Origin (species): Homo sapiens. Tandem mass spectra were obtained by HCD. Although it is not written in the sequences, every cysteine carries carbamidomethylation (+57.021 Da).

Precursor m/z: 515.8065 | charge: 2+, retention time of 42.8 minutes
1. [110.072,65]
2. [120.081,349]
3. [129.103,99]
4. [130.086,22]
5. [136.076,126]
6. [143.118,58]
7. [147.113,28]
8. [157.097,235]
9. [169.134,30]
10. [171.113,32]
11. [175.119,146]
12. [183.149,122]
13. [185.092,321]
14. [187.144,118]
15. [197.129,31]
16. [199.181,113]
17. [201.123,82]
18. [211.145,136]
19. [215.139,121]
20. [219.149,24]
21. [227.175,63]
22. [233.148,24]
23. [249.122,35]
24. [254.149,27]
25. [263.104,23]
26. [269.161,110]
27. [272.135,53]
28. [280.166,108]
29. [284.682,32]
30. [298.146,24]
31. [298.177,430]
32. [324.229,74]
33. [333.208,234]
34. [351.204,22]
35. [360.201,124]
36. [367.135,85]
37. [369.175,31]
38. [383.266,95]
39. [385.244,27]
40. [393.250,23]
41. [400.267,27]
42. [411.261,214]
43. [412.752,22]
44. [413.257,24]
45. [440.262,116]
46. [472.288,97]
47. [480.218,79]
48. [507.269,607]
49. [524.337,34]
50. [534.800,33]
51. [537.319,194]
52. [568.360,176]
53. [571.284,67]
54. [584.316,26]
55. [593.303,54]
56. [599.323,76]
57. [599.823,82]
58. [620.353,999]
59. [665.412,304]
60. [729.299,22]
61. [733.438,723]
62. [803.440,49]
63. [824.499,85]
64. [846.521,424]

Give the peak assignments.
m/z 175.12: y1
m/z 360.20: y3
m/z 507.27: y4
m/z 620.35: y5
m/z 733.44: y6
m/z 846.52: y7
m/z 472.29: y8 2+
m/z 185.09: b2
m/z 298.18: b3
m/z 411.26: b4
m/z 272.14: y2-NH3
m/z 280.17: b3-H2O
m/z 393.25: b4-H2O
m/z 157.10: a2
m/z 383.27: a4
m/z 183.15: int(PL-CO)
m/z 199.18: int(LL-CO)
m/z 211.15: int(PL)
m/z 227.18: int(LL)
m/z 324.23: int(PLL)
m/z 120.08: imm(F)

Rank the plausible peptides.
SPLLLFANR 99%

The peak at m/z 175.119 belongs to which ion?
That peak, m/z 175.119, is y1: the last residue (R), charge 1+.

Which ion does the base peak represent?
Peak at m/z 620.353, assigned y5: the last 5 residues (LFANR), charge 1+.

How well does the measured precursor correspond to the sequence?
Against the calculated m/z of 515.8058, the error is +1.3 ppm.